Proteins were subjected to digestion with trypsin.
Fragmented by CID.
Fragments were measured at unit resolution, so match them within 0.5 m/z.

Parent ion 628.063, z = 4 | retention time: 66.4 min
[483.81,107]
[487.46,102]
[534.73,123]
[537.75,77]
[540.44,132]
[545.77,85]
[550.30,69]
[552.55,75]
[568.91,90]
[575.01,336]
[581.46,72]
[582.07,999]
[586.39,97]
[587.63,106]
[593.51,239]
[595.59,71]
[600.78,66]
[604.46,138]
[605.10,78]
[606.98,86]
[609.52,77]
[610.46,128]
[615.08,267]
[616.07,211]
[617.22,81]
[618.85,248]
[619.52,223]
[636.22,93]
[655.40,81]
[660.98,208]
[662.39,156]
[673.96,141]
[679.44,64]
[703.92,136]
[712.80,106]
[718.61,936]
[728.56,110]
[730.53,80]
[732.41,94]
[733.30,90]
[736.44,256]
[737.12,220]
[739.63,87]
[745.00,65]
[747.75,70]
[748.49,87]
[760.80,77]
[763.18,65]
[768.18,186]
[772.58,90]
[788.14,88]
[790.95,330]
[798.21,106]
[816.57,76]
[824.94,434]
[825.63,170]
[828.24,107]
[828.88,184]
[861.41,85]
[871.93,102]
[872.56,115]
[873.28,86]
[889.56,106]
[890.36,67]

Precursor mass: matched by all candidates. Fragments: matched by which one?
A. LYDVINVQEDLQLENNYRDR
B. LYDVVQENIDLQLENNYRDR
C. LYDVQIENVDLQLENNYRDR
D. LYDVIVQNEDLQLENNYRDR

Option: C; peptide: LYDVQIENVDLQLENNYRDR.

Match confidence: high, 99%
Peak identities: y10 2+ at 660.98, y11 2+ at 718.61, b6 at 732.41, y12 2+ at 768.18, b13 2+ at 772.58, y13 2+ at 824.94, b7 at 861.41, y14 2+ at 889.56